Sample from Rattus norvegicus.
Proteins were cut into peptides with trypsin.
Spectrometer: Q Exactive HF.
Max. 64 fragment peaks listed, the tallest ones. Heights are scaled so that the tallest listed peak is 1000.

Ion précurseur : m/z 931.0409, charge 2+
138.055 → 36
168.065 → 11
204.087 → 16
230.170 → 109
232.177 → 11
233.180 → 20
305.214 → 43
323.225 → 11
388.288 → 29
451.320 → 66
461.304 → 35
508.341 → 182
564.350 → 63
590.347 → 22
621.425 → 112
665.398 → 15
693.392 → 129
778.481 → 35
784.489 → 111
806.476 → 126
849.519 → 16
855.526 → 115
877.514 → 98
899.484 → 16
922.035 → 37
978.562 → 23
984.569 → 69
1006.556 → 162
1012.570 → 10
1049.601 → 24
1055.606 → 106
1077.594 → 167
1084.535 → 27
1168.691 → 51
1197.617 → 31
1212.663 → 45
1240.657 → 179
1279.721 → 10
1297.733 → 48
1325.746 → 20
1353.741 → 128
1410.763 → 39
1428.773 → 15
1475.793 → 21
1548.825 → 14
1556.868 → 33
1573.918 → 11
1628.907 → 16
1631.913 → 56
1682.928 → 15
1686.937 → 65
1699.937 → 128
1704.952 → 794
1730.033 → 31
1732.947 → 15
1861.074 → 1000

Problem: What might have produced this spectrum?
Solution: MK[TMTpro]EIAEAYLGK[TMTpro]
Confidence: very high

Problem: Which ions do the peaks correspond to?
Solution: 305.214 whole tag, 451.320 y1, 508.341 y2, 564.350 b2, 621.425 y3, 665.398 a3, 693.392 b3, 778.481 a4, 784.489 y4, 806.476 b4, 849.519 a5, 855.526 y5, 877.514 b5, 922.035 prec-18^2, 978.562 a6, 984.569 y6, 1006.556 b6, 1049.601 a7, 1055.606 y7, 1077.594 b7, 1168.691 y8, 1212.663 a8, 1240.657 b8, 1279.721 y9-18, 1297.733 y9, 1325.746 a9, 1353.741 b9, 1410.763 b10, 1730.033 y10, 1861.074 prec

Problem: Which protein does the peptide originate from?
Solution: Heat shock cognate 71 kDa protein (Hspa8, P63018), residues 127 to 137 (shared; other genes: 5).

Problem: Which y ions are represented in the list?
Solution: y1, y2, y3, y4, y5, y6, y7, y8, y9 and y10.

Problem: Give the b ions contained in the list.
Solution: b2, b3, b4, b5, b6, b7, b8, b9 and b10.

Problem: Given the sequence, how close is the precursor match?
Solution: Calc. m/z 931.0411, error -0.2 ppm.